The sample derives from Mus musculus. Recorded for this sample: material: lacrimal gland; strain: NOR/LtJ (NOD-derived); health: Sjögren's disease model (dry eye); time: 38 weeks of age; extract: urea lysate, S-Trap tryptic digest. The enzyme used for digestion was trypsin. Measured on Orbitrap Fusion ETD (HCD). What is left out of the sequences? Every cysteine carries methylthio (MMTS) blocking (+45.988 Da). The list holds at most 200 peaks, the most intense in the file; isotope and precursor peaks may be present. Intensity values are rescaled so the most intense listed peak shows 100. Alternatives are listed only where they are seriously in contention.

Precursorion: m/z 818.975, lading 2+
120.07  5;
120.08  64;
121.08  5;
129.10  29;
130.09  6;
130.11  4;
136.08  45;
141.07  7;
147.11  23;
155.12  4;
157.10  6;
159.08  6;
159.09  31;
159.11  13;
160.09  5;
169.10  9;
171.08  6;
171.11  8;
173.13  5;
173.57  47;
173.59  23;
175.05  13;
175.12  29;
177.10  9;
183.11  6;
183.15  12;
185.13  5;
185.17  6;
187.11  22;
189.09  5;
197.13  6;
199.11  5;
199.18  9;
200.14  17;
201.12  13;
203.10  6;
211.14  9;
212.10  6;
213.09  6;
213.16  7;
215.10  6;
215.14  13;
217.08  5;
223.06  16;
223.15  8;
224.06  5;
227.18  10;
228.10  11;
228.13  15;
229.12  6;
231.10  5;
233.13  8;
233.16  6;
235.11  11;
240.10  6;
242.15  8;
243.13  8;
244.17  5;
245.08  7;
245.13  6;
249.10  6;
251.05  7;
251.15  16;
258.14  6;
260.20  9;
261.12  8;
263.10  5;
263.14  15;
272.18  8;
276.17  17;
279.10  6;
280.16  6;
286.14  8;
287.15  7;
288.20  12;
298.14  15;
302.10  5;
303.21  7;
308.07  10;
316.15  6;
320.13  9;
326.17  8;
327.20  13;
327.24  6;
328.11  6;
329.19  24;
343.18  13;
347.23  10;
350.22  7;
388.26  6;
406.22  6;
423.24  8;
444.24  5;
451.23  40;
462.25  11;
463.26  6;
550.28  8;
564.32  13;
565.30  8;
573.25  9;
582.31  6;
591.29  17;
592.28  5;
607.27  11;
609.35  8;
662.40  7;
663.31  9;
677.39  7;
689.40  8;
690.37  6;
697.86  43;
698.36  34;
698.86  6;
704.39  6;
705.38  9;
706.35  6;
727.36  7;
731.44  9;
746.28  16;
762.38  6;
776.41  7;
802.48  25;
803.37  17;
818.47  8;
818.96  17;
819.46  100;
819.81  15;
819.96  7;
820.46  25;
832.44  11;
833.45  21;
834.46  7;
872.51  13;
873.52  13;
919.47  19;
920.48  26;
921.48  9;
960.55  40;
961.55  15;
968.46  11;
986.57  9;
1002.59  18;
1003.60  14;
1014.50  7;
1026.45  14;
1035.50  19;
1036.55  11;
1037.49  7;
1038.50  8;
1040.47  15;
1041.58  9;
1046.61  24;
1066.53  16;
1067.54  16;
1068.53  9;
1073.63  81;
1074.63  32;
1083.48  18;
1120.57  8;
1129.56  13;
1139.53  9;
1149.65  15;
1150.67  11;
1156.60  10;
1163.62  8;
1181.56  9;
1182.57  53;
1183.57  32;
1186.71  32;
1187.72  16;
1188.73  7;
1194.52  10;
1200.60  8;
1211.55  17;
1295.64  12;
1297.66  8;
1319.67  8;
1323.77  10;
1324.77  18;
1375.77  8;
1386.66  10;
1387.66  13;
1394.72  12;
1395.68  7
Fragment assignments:
mz,ion
175.12,y1
187.11,a2
215.10,b2
288.20,y2
423.24,a4
451.23,b4
564.32,b5
677.39,b6
731.44,y6
802.48,y7
873.52,y8
960.55,y9
961.55,y9 13C
1073.63,y10
1074.63,y10 13C
1186.71,y11
1187.72,y11 13C
1188.73,y11 13C2
1323.77,y12
Proposed sequence: DVVHILSAATQTLLR
Probability correct: 99%
Also possible: none found
Mods: none; Elemental formula: C72H125N21O22; Calculated mass: 1635.9308 Da; Matched intensity: 17%; Cleavages seen: 10 of 14; From protein: Protein DOP1B (Dop1b, Q3UHQ6); Location: 273-287; Taxon: Mus musculus; Observed mass: 1635.935 Da
Looks chimeric with: TCGFDFSGALEDISK/2 at m/z 818.36, with y1 147.11, b2 251.05, b3 308.07, y3 347.23, y4 462.25, y5 591.29, y6 704.39, y8 832.44, y9 919.47, y10 1066.53, y11 1181.56